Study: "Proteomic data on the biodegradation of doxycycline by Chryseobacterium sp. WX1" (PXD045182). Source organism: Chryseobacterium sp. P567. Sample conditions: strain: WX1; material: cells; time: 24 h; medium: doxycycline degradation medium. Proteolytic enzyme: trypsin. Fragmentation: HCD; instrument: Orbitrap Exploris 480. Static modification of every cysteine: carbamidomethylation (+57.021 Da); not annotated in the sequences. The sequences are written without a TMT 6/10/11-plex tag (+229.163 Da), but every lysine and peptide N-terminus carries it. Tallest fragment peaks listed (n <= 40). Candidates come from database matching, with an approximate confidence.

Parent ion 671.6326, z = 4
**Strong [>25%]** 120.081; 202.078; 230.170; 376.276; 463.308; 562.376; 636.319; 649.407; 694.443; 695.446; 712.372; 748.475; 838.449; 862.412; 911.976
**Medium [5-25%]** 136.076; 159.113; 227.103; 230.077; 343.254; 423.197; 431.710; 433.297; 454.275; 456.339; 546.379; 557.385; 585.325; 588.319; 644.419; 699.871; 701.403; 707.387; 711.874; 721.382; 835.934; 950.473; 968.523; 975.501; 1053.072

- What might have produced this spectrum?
  EYNPELLDKDFIVSVSK (99%)

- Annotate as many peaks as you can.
  376.276 -> y(1); 463.308 -> y(2); 562.376 -> y(3); 649.407 -> y(4); 748.475 -> y(5); 636.319 -> b(3); 862.412 -> b(5); 975.501 -> b(6); 838.449 -> b(10)++; 911.976 -> b(11)++; 968.523 -> b(12)++; 1053.072 -> b(14)-NH3++; 227.103 -> PE internal; 588.319 -> DKD internal; 701.403 -> LDKD internal; 120.081 -> F immonium; 136.076 -> Y immonium; 230.170 -> intact tag

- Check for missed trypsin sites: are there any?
  Missed after K9; count 1.

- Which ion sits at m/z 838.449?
  For m/z 838.449, the assignment is b(10)++: the first 10 residues (EYNPELLDKD), charge 2+.